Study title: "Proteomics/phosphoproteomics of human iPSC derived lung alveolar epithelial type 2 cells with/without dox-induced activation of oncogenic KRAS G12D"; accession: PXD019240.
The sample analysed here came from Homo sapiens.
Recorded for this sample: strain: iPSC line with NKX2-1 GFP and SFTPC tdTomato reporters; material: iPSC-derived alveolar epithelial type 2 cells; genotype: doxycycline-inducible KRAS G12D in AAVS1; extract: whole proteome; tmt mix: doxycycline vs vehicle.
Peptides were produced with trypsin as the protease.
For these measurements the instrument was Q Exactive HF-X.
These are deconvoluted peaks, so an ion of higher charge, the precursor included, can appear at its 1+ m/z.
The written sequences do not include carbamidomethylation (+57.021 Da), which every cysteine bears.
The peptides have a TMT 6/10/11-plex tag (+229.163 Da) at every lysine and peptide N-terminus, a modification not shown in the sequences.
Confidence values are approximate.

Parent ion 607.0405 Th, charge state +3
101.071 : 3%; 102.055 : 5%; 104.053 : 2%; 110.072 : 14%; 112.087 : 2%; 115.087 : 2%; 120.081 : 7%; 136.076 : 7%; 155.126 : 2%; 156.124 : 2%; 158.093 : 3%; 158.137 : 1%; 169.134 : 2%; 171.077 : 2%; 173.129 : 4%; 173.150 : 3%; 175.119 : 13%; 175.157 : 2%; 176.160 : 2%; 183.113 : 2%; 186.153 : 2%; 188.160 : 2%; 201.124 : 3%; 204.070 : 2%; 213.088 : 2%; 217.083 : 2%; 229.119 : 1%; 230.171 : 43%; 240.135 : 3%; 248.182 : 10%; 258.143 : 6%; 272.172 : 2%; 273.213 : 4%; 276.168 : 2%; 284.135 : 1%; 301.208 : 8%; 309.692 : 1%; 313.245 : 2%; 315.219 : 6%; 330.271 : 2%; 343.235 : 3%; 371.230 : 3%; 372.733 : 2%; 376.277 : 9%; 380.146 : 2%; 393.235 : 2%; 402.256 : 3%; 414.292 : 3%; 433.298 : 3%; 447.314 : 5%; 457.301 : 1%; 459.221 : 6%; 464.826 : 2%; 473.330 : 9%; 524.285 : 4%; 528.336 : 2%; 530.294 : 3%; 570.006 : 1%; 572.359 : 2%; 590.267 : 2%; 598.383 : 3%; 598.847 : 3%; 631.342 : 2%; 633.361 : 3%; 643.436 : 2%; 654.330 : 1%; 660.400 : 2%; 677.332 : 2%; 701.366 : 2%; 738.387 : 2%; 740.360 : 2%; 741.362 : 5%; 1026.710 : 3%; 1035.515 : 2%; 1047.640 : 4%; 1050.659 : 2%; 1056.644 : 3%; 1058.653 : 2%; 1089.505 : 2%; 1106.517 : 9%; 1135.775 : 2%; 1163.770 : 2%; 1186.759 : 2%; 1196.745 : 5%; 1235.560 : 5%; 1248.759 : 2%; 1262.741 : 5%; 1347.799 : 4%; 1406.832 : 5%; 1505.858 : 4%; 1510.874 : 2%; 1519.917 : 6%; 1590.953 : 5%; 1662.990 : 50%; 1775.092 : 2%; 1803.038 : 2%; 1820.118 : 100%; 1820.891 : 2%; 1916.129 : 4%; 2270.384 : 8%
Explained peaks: y1 376.28; y2 473.33; y3 633.36; y5 1047.64; b1 301.21; b2 414.29; b4 572.36; b8 1186.76; a1 273.21; cleaved tag 230.17
Proposed peptide: ALGTSIGKCPK
Confidence in the match: good, 90%
Theoretical neutral mass: 1818.1006 Da
Matched intensity: 17%
Bonds covered: 7 of 10
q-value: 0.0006
Protein's organism: Homo sapiens
Observed mass: 1818.100 Da